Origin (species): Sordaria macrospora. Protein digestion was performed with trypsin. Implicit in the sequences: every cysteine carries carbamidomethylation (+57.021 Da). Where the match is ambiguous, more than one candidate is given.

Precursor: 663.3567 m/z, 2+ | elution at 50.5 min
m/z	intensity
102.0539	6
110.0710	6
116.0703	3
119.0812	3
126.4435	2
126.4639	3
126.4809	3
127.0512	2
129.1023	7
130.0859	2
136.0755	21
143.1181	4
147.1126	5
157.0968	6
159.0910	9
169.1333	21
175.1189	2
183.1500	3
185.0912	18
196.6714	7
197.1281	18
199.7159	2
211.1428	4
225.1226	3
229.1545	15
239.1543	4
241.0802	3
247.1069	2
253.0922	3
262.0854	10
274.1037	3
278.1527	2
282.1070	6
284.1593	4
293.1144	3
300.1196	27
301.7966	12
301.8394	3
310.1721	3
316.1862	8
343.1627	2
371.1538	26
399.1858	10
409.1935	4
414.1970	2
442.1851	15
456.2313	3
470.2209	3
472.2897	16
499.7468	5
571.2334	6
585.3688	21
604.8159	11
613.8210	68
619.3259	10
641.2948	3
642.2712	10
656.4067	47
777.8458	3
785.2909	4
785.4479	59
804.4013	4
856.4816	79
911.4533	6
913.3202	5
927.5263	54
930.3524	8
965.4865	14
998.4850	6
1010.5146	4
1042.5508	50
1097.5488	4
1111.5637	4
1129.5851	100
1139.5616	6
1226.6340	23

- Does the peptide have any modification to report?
  Nope.

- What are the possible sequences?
  VPSDAAEALRSPL
ID confidence: 99%

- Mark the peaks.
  [(102.0539, "immonium E"), (157.0968, "int PS-CO"), (169.1333, "a2"), (185.0912, "int PS"), (197.1281, "b2"), (211.1428, "y2-H2O"), (229.1545, "y2"), (274.1037, "int SDA"), (282.1070, "int PSD-H2O"), (284.1593, "b3"), (300.1196, "int PSD"), (316.1862, "y3"), (343.1627, "int AAEA"), (371.1538, "int PSDA"), (399.1858, "b4"), (470.2209, "b5"), (472.2897, "y4"), (571.2334, "int PSDAAE"), (585.3688, "y5"), (604.8159, "y12-H2O^2+"), (613.8210, "y12^2+"), (656.4067, "y6"), (785.4479, "y7"), (856.4816, "y8"), (927.5263, "y9"), (1010.5146, "b10"), (1042.5508, "y10"), (1097.5488, "b11"), (1111.5637, "y11-H2O"), (1129.5851, "y11"), (1226.6340, "y12")]

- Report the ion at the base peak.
  m/z 1129.5851 is assigned as y11, that is, the last 11 residues (SDAAEALRSPL), charge 1+.

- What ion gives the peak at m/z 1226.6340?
  At m/z 1226.6340 the ion is y12, which denotes the last 12 residues (PSDAAEALRSPL), charge 1+.

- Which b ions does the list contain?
  b2, b3, b4, b5, b10 and b11.

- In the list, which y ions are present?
  y2, y3, y4, y5, y6, y7, y8, y9, y10, y11 and y12.